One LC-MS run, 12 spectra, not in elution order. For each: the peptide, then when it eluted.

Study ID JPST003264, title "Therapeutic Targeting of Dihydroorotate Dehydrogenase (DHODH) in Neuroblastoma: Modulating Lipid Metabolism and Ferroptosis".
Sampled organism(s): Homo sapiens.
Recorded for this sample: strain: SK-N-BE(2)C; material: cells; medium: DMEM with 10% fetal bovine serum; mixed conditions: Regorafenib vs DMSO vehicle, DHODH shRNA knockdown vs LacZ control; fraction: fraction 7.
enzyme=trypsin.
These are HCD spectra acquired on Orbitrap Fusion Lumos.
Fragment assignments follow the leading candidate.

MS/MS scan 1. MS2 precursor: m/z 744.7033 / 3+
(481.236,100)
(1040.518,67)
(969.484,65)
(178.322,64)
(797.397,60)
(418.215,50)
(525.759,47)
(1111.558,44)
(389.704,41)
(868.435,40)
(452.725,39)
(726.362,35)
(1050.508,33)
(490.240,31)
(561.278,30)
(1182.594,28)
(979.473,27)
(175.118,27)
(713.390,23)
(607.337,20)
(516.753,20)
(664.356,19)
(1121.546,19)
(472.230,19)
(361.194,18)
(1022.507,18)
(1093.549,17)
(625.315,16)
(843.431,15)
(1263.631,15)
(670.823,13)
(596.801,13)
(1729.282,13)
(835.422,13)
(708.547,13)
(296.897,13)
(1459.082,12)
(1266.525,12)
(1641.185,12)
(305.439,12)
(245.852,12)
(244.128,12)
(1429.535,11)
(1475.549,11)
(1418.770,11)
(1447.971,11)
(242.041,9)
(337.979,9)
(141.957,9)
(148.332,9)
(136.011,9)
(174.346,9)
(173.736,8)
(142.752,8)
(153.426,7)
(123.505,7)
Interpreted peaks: 175.118 y1 +R, 625.315 y6, 726.362 y7 +T, 797.397 y8 +A, 868.435 y9 +A, 969.484 y10 +T, 1040.518 y11 +A, 1111.558 y12 +A, 1182.594 y13 +A, 607.337 b4, 664.356 b5 +G, 835.422 b8 +GGG, 979.473 b10 +SG, 1050.508 b11 +A, 1121.546 b12 +A, 1263.631 b14 +AA, 1022.507 y11-H2O, 1093.549 y12-H2O, 244.128 int AAT
Assignment: [+304.2071]-GSSAGGGGSGAAAATAATAGGQHR [0.99]
tR = 29.6 min

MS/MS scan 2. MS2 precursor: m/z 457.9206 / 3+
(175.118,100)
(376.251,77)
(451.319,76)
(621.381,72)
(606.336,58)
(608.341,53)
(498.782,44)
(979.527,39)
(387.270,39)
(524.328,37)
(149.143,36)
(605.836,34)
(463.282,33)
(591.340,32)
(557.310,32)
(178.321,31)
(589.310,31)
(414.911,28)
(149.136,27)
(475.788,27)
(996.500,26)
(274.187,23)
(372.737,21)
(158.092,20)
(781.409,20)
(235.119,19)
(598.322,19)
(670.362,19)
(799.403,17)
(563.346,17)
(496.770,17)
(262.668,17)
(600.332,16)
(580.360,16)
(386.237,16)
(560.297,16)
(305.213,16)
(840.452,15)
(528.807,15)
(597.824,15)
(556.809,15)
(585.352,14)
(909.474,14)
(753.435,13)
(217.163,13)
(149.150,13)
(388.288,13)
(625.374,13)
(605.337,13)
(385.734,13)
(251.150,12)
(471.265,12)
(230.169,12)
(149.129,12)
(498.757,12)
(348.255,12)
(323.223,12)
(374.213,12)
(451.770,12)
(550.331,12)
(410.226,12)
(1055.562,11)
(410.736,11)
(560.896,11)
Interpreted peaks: 175.118 y1 +R, 274.187 y2 +V, 387.270 y3 +I, 524.328 y4 +H, 262.668 y4²⁺, 621.381 y5 +P, 781.409 y6 +C[+57.0215], 909.474 y7 +Q, 996.500 y8 +S, 498.757 y8²⁺, 376.251 b1 +[+304.2071]-A, 463.282 b2 +S, 591.340 b3 +Q, 158.092 y1-NH3, 348.255 a1, 563.346 a3, 305.213 cleaved tag
Assignment: [+304.2071]-ASQC[+57.0215]PHIVR [0.99]
tR = 28.7 min

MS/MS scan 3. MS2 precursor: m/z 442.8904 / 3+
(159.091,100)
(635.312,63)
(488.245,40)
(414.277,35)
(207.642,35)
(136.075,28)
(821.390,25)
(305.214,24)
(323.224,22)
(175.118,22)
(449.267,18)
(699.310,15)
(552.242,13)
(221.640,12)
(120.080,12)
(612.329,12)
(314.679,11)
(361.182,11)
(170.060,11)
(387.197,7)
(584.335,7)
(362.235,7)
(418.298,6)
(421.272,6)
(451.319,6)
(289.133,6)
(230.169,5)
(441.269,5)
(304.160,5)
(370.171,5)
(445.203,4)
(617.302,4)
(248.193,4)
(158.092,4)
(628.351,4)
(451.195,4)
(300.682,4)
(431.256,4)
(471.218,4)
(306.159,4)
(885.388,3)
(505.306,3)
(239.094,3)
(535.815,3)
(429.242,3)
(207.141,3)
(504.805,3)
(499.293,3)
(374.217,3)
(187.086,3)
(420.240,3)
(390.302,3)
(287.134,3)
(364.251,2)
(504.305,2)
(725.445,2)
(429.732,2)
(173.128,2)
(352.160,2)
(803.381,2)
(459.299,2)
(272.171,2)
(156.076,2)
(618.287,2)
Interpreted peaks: 175.118 y1 +R, 304.160 y2 +E, 451.195 y3 +M[+15.9949], 552.242 y4 +T, 699.310 y5 +F, 885.388 y6 +W, 221.640 b1²⁺ +[+304.2071]-H, 628.351 b2 +W, 314.679 b2²⁺, 158.092 y1-NH3, 287.134 y2-NH3, 387.197 y3-CH4SO, 488.245 y4-CH4SO, 635.312 y5-CH4SO, 821.390 y6-CH4SO, 429.732 b4-H2O²⁺, 414.277 a1, 120.080 Imm-F, 159.091 Imm-W, 305.214 cleaved tag
Assignment: [+304.2071]-HWFTM[+15.9949]ER [0.99]
tR = 38.6 min

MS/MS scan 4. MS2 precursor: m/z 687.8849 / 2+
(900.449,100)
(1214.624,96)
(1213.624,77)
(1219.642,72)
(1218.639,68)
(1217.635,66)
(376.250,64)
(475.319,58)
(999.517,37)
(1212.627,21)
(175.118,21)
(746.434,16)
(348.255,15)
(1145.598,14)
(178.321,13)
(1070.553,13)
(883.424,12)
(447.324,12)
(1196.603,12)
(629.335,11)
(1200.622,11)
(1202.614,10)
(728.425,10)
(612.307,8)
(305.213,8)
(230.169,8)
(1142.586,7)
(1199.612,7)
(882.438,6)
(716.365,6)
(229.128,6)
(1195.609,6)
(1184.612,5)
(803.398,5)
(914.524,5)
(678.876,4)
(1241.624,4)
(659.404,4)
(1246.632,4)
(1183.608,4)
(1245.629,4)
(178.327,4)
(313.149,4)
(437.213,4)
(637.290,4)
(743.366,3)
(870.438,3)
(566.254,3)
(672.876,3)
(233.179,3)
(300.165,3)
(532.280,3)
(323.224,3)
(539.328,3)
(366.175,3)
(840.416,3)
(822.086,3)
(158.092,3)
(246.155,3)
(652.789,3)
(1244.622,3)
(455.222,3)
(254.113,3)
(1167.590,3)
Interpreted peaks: 175.118 y1 +R, 246.155 y2 +A, 532.280 y6, 629.335 y7 +P, 716.365 y8 +S, 803.398 y9 +S, 900.449 y10 +P, 999.517 y11 +V, 376.250 b1 +[+304.2071]-A, 475.319 b2 +V, 659.404 b4 +PS, 746.434 b5 +S, 914.524 b7 +PA, 158.092 y1-NH3, 229.128 y2-NH3, 300.165 y3-NH3, 612.307 y7-NH3, 882.438 y10-H2O, 883.424 y10-NH3, 728.425 b5-H2O, 348.255 a1, 447.324 a2, 678.876 p-H2O²⁺, 313.149 int SPAG, 455.222 int PAGSAA, 305.213 cleaved tag
Assignment: [+304.2071]-AVPSSPAGSAAR [0.99]
tR = 33.6 min

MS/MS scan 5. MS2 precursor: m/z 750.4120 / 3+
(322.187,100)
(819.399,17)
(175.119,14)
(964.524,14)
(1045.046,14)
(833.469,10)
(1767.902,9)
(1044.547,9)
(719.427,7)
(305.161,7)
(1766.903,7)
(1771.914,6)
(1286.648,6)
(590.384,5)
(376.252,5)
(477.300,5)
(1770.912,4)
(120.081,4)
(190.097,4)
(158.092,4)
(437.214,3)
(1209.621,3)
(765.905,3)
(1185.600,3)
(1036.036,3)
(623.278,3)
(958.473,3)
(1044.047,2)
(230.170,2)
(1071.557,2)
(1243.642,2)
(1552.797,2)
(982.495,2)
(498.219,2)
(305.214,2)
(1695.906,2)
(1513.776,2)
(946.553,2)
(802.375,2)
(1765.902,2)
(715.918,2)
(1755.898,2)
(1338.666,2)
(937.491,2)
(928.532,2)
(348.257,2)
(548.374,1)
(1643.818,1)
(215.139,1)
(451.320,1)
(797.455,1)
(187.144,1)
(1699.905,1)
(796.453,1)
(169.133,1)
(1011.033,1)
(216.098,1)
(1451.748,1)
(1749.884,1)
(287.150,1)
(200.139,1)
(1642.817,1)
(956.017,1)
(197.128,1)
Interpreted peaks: 175.119 y1 +R, 322.187 y2 +F, 437.214 y3 +D, 623.278 y5 +GE, 819.399 y7 +PV, 765.905 y13²⁺, 937.491 y16²⁺ +TLE, 376.252 b1 +[+304.2071]-A, 477.300 b2 +T, 590.384 b3 +L, 719.427 b4 +E, 833.469 b5 +N, 946.553 b6 +I, 715.918 b10²⁺, 964.524 b15²⁺, 158.092 y1-NH3, 305.161 y2-NH3, 802.375 y7-NH3, 958.473 y8-NH3, 1071.557 y9-NH3, 1185.600 y10-NH3, 1286.648 y11-NH3, 1513.776 y13-NH3, 1642.817 y14-NH3, 1755.898 y15-NH3, 956.017 b15-NH3²⁺, 348.257 a1, 169.133 int PV-CO, 187.144 int TL-CO, 197.128 int PV, 215.139 int TL, 216.098 int TN, 498.219 int PVGED, 120.081 Imm-F, 305.214 cleaved tag, 1643.818 y14-NH3 iso1
Assignment: [+304.2071]-ATLENITNLRPVGEDFR [0.99]
tR = 56.3 min

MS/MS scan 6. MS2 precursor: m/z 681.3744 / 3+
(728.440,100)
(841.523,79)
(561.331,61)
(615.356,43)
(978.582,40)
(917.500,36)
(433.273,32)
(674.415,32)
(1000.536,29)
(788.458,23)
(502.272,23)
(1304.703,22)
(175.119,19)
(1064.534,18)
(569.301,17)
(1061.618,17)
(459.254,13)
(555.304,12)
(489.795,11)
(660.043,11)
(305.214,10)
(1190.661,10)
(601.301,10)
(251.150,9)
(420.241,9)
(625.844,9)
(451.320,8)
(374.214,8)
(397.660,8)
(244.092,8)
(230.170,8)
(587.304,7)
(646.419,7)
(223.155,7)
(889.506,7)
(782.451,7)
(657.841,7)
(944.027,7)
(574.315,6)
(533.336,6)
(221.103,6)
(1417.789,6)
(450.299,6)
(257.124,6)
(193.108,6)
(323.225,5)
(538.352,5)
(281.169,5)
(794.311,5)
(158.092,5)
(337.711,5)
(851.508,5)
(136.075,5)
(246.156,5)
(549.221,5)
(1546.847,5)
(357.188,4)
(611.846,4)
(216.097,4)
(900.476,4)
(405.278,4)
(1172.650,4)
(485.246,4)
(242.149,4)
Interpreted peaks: 175.119 y1 +R, 246.156 y2 +A, 374.214 y3 +Q, 502.272 y4 +Q, 615.356 y5 +I, 728.440 y6 +L, 841.523 y7 +L, 978.582 y8 +H, 489.795 y8²⁺, 433.273 b1 +[+304.2071]-Q, 561.331 b2 +Q, 674.415 b3 +I, 788.458 b4 +N, 917.500 b5 +E, 1064.534 b6 +M[+15.9949], 601.301 b7²⁺ +H, 657.841 b8²⁺ +L, 158.092 y1-NH3, 357.188 y3-NH3, 485.246 y4-NH3, 1061.618 y9-CH4SO, 1190.661 y10-CH4SO, 1304.703 y11-CH4SO, 1417.789 y12-CH4SO, 900.476 b5-NH3, 1000.536 b6-CH4SO, 405.278 a1, 533.336 a2, 646.419 a3, 889.506 a5, 660.043 p-CH4SO³⁺, 216.097 int NE-CO, 223.155 int HL-CO, 242.149 int QI, 244.092 int NE, 251.150 int HL, 257.124 int QQ, 305.214 cleaved tag
Assignment: [+304.2071]-QQINEM[+15.9949]HLLIQQAR [0.99]
tR = 42.0 min

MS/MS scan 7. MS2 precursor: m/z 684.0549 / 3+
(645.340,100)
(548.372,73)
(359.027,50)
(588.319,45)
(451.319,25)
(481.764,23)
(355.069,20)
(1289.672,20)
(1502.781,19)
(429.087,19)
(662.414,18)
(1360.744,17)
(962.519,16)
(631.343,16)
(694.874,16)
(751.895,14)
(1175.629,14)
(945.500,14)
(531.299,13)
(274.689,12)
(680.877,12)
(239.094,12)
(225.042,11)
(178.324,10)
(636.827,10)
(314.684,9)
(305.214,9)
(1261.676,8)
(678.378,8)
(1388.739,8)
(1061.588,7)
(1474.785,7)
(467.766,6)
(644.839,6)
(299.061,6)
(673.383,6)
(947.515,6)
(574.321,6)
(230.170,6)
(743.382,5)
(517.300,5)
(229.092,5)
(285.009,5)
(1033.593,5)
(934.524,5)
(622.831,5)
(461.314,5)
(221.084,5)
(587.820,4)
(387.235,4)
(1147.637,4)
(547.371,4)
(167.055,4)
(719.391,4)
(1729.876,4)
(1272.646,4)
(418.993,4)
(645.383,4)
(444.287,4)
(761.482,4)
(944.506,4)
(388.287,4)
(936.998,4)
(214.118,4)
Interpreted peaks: 451.319 y1 +K[+304.2071], 548.372 y2 +P, 274.689 y2²⁺, 662.414 y3 +N, 761.482 y4 +V, 461.314 b1 +[+304.2071]-R, 962.519 b6, 481.764 b6²⁺, 1061.588 b7 +V, 531.299 b7²⁺, 1175.629 b8 +N, 588.319 b8²⁺, 1289.672 b9 +N, 645.340 b9²⁺, 1388.739 b10 +V, 694.874 b10²⁺, 1502.781 b11 +N, 751.895 b11²⁺, 645.383 y3-NH3, 1474.785 y11-H2O, 944.506 b6-H2O, 945.500 b6-NH3, 1272.646 b9-NH3, 636.827 b9-NH3²⁺, 743.382 b11-NH3²⁺, 934.524 a6, 1033.593 a7, 1147.637 a8, 1261.676 a9, 1360.744 a10, 678.378 p-NH3³⁺, 214.118 int VN, 229.092 int NN, 305.214 cleaved tag
Assignment: [+304.2071]-RPSTSEVNNVNPK[+304.2071] [0.99]
tR = 35.2 min

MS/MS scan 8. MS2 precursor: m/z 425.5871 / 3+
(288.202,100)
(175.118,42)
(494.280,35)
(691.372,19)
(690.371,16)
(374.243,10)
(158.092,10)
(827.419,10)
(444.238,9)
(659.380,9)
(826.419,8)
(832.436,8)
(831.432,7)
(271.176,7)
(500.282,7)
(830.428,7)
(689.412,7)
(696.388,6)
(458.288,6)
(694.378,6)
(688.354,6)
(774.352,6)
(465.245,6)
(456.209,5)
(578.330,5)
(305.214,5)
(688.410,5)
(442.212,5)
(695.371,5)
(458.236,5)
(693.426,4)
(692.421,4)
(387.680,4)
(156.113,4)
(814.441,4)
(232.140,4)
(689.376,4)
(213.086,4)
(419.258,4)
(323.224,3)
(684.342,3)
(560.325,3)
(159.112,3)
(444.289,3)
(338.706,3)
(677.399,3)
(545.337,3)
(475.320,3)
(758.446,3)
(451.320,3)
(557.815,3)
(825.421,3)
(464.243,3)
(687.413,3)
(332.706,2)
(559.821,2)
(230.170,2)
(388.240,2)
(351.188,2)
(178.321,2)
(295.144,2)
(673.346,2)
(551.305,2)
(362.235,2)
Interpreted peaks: 175.118 y1 +R, 288.202 y2 +I, 500.282 y4 +PD, 814.441 y7 +TNV, 338.706 b3²⁺ +[+304.2071]-RTN, 388.240 b4²⁺ +V, 494.280 b6²⁺ +PD, 158.092 y1-NH3, 271.176 y2-NH3, 545.337 b2-NH3, 659.380 b3-NH3, 758.446 b4-NH3, 213.086 int PD, 305.214 cleaved tag
Assignment: [+304.2071]-RTNVPDIR [0.99]
tR = 32.3 min

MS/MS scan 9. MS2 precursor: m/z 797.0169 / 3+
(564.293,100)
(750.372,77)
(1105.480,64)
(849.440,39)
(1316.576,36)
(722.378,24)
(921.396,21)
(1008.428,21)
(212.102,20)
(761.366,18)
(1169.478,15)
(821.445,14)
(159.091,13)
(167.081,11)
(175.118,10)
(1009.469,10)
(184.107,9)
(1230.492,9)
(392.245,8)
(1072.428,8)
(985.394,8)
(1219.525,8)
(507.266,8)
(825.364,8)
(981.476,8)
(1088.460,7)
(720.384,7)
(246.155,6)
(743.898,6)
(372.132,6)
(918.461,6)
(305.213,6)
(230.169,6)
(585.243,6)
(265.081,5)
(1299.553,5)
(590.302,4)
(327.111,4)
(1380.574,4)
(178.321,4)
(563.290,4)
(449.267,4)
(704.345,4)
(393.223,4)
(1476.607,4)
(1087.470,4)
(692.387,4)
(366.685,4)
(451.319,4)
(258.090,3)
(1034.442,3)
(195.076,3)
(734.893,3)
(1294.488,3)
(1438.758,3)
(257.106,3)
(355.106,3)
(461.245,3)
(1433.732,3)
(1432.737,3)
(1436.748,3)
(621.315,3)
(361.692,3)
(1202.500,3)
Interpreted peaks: 175.118 y1 +R, 246.155 y2 +A, 393.223 y3 +F, 507.266 y4 +N, 825.364 y7 +GNM[+15.9949], 985.394 y8 +C[+57.0215], 1072.428 y9 +S, 1169.478 y10 +P, 585.243 y10²⁺, 1380.574 y12 +PN, 392.245 b1 +[+304.2071]-S, 449.267 b2 +G, 564.293 b3 +D, 750.372 b4 +W, 849.440 b5 +V, 1009.469 b6 +C[+57.0215], 590.302 y5-CH4SO, 704.345 y6-CH4SO, 761.366 y7-CH4SO, 921.396 y8-CH4SO, 1008.428 y9-CH4SO, 1105.480 y10-CH4SO, 1219.525 y11-CH4SO, 1316.576 y12-CH4SO, 1476.607 y13-CH4SO, 722.378 a4, 821.445 a5, 981.476 a6, 184.107 int PN-CO, 212.102 int PN, 258.090 int C[+57.0215]P, 372.132 int C[+57.0215]PN, 159.091 Imm-W, 305.213 cleaved tag
Assignment: [+304.2071]-SGDWVC[+57.0215]PNPSC[+57.0215]GNM[+15.9949]NFAR [0.99]
tR = 48.7 min

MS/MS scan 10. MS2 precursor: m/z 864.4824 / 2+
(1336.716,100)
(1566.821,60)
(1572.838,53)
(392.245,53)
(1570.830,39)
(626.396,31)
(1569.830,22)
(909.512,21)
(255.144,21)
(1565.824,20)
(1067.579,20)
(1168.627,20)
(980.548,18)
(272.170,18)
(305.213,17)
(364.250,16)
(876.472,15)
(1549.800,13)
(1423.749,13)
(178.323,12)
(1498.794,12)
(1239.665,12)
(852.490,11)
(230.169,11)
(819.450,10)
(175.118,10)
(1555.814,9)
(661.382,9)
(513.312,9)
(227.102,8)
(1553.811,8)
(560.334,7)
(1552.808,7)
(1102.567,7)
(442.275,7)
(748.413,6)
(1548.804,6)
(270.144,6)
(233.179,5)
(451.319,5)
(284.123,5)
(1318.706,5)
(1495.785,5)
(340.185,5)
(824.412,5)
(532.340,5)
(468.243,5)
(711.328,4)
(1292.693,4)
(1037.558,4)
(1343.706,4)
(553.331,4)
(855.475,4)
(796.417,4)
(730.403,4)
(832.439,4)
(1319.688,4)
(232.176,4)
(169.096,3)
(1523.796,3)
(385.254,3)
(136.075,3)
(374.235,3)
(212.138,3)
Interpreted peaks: 175.118 y1 +R, 272.170 y2 +P, 385.254 y3 +L, 442.275 y4 +G, 513.312 y5 +A, 626.396 y6 +L, 852.490 y8 +PE, 909.512 y9 +G, 980.548 y10 +A, 1067.579 y11 +S, 1168.627 y12 +T, 1239.665 y13 +A, 1336.716 y14 +P, 392.245 b1 +[+304.2071]-S, 560.334 b3 +PA, 661.382 b4 +T, 748.413 b5 +S, 819.450 b6 +A, 876.472 b7 +G, 1102.567 b9 +PE, 1343.706 b12 +LAG, 255.144 y2-NH3, 1318.706 y14-H2O, 1319.688 y14-NH3, 730.403 b5-H2O, 364.250 a1, 532.340 a3, 855.475 p-H2O²⁺, 169.096 int PA, 227.102 int PE, 270.144 int PAT, 284.123 int GPE, 340.185 int PEL, 468.243 int PELAG, 305.213 cleaved tag
Assignment: [+304.2071]-SPATSAGPELAGLPR [0.99]
tR = 48.6 min

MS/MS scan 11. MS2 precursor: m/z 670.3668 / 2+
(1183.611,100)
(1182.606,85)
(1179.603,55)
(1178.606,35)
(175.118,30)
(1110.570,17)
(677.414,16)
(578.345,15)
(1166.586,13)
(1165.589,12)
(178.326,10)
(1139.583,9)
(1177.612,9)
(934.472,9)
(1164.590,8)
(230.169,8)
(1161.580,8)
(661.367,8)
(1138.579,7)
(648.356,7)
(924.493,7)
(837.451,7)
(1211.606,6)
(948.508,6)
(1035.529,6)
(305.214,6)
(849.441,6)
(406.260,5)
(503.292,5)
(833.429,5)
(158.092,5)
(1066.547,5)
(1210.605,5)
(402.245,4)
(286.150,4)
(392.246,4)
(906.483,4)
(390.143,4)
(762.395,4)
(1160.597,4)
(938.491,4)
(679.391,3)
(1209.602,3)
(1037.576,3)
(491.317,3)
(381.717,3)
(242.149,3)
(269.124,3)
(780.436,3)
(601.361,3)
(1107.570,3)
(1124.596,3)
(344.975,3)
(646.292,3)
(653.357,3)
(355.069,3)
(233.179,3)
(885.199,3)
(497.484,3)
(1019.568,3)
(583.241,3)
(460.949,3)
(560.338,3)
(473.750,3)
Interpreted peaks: 175.118 y1 +R, 402.245 y3 +QV, 503.292 y4 +T, 762.395 y6 +VC[+57.0215], 833.429 y7 +A, 934.472 y8 +T, 406.260 b1 +[+304.2071]-T, 578.345 b3 +TA, 677.414 b4 +V, 837.451 b5 +C[+57.0215], 938.491 b6 +T, 1066.547 b7 +Q, 158.092 y1-NH3, 646.292 y5-NH3, 560.338 b3-H2O, 661.367 p-H2O²⁺, 390.143 int C[+57.0215]TQ, 305.214 cleaved tag
Assignment: [+304.2071]-TTAVC[+57.0215]TQVR [0.99]
Further peaks fit a co-eluting peptide: [+304.2071]-SVSTTGSLQR [z=2] - 491.317 b2, 679.391 b4, 780.436 b5, 849.441 y8, 924.493 b7, 948.508 y9, 1037.576 b8
tR = 33.8 min

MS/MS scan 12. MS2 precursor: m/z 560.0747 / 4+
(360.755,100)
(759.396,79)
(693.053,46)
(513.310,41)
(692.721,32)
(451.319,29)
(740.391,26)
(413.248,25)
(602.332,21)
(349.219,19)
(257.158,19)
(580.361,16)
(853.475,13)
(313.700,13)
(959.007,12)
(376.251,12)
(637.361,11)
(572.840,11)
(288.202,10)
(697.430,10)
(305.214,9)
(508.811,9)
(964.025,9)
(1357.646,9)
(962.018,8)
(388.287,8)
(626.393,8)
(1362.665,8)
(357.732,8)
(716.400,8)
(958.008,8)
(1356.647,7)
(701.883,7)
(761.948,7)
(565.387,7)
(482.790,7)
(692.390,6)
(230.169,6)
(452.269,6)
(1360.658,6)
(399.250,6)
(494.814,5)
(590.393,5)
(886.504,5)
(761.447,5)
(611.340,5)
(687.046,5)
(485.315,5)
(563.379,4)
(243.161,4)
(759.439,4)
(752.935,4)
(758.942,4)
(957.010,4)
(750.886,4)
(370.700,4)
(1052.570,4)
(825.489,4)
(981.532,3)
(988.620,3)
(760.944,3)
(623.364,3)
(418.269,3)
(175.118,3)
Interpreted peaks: 451.319 y1 +K[+304.2071], 360.755 y3²⁺ +LR, 418.269 y4²⁺ +D, 482.790 y5²⁺ +E, 611.340 y7²⁺ +QE, 752.935 y10²⁺ +LGI, 452.269 b6²⁺, 508.811 b7²⁺ +I, 572.840 b8²⁺ +Q, 637.361 b9²⁺ +E, 701.883 b10²⁺ +E, 759.396 b11²⁺ +D, 590.393 y2-NH3, 602.332 y7-H2O²⁺, 716.400 b4-NH3, 886.504 b6-NH3, 750.886 b11-NH3²⁺, 305.214 cleaved tag
Assignment: [+304.2071]-RSGQLGIQEEDLRK[+304.2071] [0.99]
Further peaks fit a co-eluting peptide: [+304.2071]-AHIAQLC[+57.0215]EK[+304.2071] [z=3] - 513.310 b2, 580.361 y2, 626.393 b3, 697.430 b4, 740.391 y3, 825.489 b5, 853.475 y4, 981.532 y5, 1052.570 y6
tR = 39.5 min